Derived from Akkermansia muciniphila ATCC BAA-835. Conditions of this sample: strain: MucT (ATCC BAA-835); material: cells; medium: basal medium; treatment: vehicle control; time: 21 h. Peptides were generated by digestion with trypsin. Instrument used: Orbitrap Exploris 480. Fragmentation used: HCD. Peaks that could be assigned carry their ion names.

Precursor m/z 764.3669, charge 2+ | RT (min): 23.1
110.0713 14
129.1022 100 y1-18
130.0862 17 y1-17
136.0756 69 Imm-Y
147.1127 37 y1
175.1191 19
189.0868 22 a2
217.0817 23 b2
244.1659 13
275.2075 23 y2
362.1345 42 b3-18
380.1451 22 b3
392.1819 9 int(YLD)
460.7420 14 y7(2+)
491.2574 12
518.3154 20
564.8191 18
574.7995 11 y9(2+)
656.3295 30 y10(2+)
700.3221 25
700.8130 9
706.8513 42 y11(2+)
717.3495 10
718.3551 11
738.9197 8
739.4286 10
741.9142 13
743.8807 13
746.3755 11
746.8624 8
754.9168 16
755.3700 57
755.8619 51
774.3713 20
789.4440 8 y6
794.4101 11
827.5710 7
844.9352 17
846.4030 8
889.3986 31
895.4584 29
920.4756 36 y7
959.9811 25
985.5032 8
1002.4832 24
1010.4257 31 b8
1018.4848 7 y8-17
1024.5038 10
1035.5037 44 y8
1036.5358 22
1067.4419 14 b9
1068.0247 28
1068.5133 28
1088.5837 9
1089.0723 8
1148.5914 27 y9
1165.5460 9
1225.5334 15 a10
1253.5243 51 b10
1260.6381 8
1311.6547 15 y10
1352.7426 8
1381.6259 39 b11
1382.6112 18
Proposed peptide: DTYLDMRDGWKK (prob. 99%)
Modified residues: none; Matched intensity: 53%; Cleavages seen: 10 of 11; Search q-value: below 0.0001; From protein: Beta-galactosidase (Amuc_1686, B2UM60); Location: 542-553